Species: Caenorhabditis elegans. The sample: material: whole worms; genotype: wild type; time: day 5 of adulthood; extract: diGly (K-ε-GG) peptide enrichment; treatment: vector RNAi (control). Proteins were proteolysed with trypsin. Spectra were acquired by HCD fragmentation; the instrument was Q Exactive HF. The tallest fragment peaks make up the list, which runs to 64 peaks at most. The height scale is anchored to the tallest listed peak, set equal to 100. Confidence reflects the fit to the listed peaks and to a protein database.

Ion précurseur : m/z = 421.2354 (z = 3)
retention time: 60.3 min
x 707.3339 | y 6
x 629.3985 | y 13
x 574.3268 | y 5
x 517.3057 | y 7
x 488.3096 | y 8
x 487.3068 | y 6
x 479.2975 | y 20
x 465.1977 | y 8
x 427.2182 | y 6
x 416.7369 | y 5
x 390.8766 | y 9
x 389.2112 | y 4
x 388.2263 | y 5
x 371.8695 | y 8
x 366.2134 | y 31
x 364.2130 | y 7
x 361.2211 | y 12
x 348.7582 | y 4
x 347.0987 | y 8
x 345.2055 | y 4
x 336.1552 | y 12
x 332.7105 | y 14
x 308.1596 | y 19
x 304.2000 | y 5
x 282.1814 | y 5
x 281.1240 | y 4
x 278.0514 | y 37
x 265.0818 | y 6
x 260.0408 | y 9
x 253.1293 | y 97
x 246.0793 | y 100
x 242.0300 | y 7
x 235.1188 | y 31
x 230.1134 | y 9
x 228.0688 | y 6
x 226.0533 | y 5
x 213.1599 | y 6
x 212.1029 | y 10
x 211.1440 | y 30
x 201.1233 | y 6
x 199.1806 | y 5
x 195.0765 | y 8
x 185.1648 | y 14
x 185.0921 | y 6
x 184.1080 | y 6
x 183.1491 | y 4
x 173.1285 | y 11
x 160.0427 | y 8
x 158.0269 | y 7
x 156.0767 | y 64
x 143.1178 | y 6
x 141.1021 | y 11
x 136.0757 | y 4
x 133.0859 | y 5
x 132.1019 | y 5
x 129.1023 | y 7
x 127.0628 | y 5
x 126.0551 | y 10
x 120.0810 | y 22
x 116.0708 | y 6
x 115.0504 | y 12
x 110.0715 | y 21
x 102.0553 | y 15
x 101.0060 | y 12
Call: NPSLEK[GG]LLPH (prob. 0.99)
Mass error: +1.4 ppm | Matched intensity: 38% | Bond coverage: 7 of 9 | Species: Caenorhabditis elegans | Measured neutral mass: 1260.684 Da | Peptide ends: one end was not made by the enzyme
Fragment matches: 253.1293 (y2), 156.0767 (y1), 235.1188 (y2-18), 366.2134 (y3), 110.0715 (H immonium), 479.2975 (y4), 102.0553 (E immonium), 361.2211 (y5(2+)), 212.1029 (b2), 195.0765 (b2-17), 184.1080 (a2), 427.2182 (internal-PSLE), 574.3268 (y9(2+)), 416.7369 (y6-18(2+)), 281.1240 (b3-18)